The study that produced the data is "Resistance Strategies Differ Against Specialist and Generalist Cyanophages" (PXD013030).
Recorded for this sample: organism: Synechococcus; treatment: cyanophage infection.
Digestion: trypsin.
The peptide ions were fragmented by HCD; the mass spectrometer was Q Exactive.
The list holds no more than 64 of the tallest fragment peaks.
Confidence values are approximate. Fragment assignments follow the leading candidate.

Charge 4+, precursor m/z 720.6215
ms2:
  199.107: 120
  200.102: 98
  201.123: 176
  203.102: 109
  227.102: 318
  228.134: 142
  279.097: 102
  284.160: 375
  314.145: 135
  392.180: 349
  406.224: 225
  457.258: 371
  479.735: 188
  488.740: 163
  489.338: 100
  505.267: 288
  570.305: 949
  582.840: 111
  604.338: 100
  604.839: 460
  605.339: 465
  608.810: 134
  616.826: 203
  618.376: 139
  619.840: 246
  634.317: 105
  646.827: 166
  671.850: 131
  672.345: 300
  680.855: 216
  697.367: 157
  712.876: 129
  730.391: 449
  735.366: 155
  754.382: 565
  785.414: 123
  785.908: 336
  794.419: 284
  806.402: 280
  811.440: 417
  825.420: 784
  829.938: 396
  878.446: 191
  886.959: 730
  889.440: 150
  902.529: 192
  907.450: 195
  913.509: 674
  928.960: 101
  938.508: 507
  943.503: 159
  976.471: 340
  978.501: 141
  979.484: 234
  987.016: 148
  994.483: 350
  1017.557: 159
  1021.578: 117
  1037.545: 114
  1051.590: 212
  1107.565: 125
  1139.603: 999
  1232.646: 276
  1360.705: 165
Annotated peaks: 489.338 y4, 618.376 y5 +E, 902.529 y8 +GQV, 1017.557 y9 +D, 1232.646 y11 +SQ, 616.826 y11^2+, 1360.705 y12 +Q, 680.855 y12^2+, 730.391 y13^2+ +V, 794.419 y14^2+ +Q, 829.938 y15^2+ +A, 886.959 y16^2+ +N, 943.503 y17^2+ +L, 987.016 y18^2+ +S, 1037.545 y19^2+ +T, 634.317 b5, 735.366 b6 +T, 806.402 b7 +A, 907.450 b8 +T, 994.483 b9 +S, 1107.565 b10 +L, 646.827 b12^2+ +NA, 671.850 y12-18^2+, 672.345 y12-17^2+, 785.414 y14-18^2+, 785.908 y14-17^2+, 878.446 y16-17^2+, 978.501 y18-17^2+, 889.440 b8-18, 976.471 b9-18, 488.740 b9-18^2+, 200.102 int(AQ), 201.123 int(SL), 228.134 int(LN), 314.145 int(NAQ)
ID: KTFQETATSLNAQVQSQDGQVETLKK
Probability correct: 99%
Error: -3.6 ppm; Intensity explained: 43%; Bonds covered: 15 of 25; Measured neutral mass: 2878.457 Da